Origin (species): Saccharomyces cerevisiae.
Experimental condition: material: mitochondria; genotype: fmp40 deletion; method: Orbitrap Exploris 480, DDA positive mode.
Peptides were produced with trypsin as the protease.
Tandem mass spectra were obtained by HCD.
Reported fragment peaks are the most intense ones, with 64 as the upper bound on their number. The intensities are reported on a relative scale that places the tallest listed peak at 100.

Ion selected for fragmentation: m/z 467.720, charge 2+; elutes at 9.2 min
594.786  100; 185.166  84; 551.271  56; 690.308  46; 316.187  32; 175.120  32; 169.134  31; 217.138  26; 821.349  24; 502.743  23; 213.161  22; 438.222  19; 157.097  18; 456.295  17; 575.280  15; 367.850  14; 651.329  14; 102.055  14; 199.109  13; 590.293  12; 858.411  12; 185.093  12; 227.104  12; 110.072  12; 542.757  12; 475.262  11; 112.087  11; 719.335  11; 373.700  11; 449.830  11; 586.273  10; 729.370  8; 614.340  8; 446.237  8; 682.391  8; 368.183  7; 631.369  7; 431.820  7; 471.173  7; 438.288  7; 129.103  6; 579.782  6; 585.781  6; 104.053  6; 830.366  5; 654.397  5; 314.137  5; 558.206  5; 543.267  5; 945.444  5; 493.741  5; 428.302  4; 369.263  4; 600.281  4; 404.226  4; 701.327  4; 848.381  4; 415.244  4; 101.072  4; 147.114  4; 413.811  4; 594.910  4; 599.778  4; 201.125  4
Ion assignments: y1 (175.120) | y4 (446.237) | y5 (575.280) | y6 (690.308) | y7 (821.349) | a2 (217.138) | Imm-E (102.055) | Imm-M (104.053) | Imm-R-NH3 (112.087)
Match: IMDEAAER (99%)
Modifications: none
Formula: C37H63N11O15S
Theoretical neutral mass: 933.4226 Da
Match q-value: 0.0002
Taxon: Saccharomyces cerevisiae
Residues the ladder does not order: A5-E7
Probable second peptide in the scan: RVISPEEDAQTR, charge 3, m/z 467.58; its peaks: b3 (369.263) | y3 (404.226) | b4 (456.295) | y4 (475.262) | y5 (590.293) | b6 (682.391) | y6 (719.335) | y7 (848.381)